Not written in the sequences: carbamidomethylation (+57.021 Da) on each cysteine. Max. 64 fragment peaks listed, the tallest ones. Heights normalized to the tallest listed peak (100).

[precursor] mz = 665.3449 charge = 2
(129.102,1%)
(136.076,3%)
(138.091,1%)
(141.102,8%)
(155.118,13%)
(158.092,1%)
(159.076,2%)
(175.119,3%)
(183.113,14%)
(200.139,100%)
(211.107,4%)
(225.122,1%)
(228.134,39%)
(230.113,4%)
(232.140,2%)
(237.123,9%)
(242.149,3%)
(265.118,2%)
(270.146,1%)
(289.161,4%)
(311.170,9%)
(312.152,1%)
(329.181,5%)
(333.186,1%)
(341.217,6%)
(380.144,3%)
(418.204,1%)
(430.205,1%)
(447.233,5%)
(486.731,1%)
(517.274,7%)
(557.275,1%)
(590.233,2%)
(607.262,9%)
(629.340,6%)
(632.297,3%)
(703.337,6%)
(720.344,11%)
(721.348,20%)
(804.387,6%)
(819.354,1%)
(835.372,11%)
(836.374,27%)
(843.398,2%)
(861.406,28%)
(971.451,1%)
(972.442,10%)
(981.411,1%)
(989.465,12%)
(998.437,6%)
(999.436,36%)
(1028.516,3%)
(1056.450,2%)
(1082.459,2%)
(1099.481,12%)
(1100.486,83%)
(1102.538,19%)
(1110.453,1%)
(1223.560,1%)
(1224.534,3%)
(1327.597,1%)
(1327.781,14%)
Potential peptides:
* NILQGTADVENR, 0.90
PTMs: none; Calculated mass: 1328.6684 Da; Error: +5.1 ppm; Bonds covered: 10 of 11; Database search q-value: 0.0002; Organism: Drosophila melanogaster; Measured neutral mass: 1328.675 Da
Peak annotations: 175.119 -> y1; 289.161 -> y2; 418.204 -> y3; 517.274 -> y4; 632.297 -> y5; 703.337 -> y6; 804.387 -> y7; 861.406 -> y8; 989.465 -> y9; 1102.538 -> y10; 228.134 -> b2; 341.217 -> b3; 158.092 -> y1-NH3; 843.398 -> y8-H2O; 971.451 -> y9-H2O; 972.442 -> y9-NH3; 211.107 -> b2-NH3; 200.139 -> a2; 159.076 -> internal GT; 230.113 -> internal GTA; 242.149 -> internal LQ
Probable co-eluting peptide: NITYDLCNTGR/2 at m/z 663.81, with 232.140 -> y2; 329.181 -> b3; 333.186 -> y3; 447.233 -> y4; 607.262 -> y5; 720.344 -> y6; 835.372 -> y7; 998.437 -> y8; 1099.481 -> y9

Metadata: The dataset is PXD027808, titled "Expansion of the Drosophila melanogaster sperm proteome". Origin (species): Drosophila melanogaster. The sample: strain: w1118; material: sperm from seminal vesicles; time: 7 days old; medium: cornmeal medium. Digestion: trypsin. Source instrument: Q Exactive.